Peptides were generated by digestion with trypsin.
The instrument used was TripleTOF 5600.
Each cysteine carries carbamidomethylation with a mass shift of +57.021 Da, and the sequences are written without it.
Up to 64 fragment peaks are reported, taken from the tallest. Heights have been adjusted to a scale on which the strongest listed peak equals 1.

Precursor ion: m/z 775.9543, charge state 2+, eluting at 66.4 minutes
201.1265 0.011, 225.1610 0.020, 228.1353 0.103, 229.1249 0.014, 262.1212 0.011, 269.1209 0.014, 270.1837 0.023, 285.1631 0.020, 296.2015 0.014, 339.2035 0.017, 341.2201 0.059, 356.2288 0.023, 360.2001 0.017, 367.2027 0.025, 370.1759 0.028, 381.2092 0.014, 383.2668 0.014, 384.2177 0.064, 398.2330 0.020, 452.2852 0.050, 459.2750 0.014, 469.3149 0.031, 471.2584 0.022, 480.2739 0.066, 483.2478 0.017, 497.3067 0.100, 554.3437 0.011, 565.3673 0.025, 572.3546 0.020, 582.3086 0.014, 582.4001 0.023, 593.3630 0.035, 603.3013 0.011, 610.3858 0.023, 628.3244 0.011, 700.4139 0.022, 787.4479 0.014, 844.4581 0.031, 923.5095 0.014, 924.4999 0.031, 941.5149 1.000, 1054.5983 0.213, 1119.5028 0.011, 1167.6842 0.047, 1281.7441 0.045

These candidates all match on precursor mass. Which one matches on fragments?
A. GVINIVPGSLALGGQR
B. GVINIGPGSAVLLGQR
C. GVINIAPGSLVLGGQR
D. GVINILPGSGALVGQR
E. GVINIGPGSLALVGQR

D fits best. Number of matched b and y ions: 7 for A, 7 for B, 7 for C, 15 for D and 9 for E.

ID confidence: confident, 99%
Marked peaks: y3 +GQR (360.2001) | y4 +V (459.2750) | y5 +L (572.3546) | y7 +GA (700.4139) | y8 +S (787.4479) | y9 +G (844.4581) | y10 +P (941.5149) | y10++ (471.2584) | y11 +L (1054.5983) | y12 +I (1167.6842) | y13 +N (1281.7441) | b3 +GVI (270.1837) | b4 +N (384.2177) | b5 +I (497.3067) | b6 +L (610.3858) | y10-H2O (923.5095) | y10-NH3 (924.4999) | b4-NH3 (367.2027) | b5-NH3 (480.2739) | b6-NH3 (593.3630) | a4 (356.2288) | a5 (469.3149) | a6 (582.4001) | int(IN) (228.1353) | int(INI) (341.2201)